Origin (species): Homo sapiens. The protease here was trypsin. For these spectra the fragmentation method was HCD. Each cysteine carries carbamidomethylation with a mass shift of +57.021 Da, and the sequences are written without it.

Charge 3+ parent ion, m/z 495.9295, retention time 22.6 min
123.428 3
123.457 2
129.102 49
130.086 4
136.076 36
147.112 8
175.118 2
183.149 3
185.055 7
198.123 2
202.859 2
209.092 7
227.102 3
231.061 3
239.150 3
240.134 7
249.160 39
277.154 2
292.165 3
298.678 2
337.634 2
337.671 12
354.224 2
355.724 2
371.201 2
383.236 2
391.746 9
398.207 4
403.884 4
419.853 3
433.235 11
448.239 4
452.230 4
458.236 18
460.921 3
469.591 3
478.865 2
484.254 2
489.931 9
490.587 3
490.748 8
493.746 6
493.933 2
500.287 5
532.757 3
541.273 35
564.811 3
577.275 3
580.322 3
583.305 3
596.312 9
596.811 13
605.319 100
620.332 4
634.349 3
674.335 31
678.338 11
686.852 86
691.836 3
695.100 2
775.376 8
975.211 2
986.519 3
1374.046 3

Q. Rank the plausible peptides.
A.
1. IYKTDREKYNR, probability 99%

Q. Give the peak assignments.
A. 605.319 [y(9) 2+]; 686.852 [y(10) 2+]; 249.160 [a(2)]; 136.076 [imm(Y)]; 541.273 [y(8) 2+]; 458.236 [y(10) 3+]; 596.811 [y(9)-NH3 2+]; 433.235 [y(6) 2+]; 678.338 [y(10)-NH3 2+]; 596.312 [y(9)-H2O 2+]; 489.931 [prec-H2O 3+]; 490.748 [y(7) 2+]; 403.884 [y(9) 3+]; 452.230 [y(3)]; 532.757 [y(8)-NH3 2+]; 580.322 [y(4)]; 292.165 [internal-YK]; 175.118 [y(1)]; 277.154 [b(2)]